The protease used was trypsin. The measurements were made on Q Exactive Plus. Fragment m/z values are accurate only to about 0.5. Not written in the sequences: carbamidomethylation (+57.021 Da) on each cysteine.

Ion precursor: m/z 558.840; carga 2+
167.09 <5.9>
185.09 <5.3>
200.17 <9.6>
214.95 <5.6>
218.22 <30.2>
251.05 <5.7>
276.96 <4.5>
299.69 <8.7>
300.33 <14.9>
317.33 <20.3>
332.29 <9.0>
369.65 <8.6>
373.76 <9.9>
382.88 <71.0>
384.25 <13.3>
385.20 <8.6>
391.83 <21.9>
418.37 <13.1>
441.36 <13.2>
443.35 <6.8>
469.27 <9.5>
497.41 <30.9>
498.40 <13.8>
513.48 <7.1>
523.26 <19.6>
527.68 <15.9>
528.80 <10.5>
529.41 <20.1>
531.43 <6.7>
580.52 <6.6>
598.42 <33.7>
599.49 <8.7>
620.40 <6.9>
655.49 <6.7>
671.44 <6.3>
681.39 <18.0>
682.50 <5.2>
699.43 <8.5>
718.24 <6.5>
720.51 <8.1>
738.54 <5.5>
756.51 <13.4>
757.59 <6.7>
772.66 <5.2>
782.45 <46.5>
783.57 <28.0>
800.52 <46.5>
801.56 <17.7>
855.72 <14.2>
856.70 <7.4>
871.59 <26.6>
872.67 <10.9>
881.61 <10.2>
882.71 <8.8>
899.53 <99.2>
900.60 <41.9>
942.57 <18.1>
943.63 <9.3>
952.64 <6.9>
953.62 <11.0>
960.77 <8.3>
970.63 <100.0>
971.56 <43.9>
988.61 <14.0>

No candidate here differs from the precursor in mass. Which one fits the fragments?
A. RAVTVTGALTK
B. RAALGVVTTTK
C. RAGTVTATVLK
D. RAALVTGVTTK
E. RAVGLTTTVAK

E, i.e. RAVGLTTTVAK. The number of matched b and y ions is 4 for A, 4 for B, 3 for C, 3 for D and 13 for E.

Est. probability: 0.99
Labelled peaks:
a2 or y2-H2O: 200.17
y2: 218.22
y3: 317.33
b4: 384.25
y4: 418.37
b5: 497.41
b5 13C: 498.40
b6-H2O: 580.52
b6: 598.42
b6 13C: 599.49
y6: 620.40
a7: 671.44
b7-H2O: 681.39
b7: 699.43
b8-H2O: 782.45
b8-H2O 13C: 783.57
b8: 800.52
b8 13C: 801.56
y9-H2O or a9: 871.59
b9-H2O: 881.61
b9: 899.53
b9 13C: 900.60
y10-H2O: 942.57
b10-H2O: 952.64
b10-NH3: 953.62
y10: 960.77
b10: 970.63
b10 13C: 971.56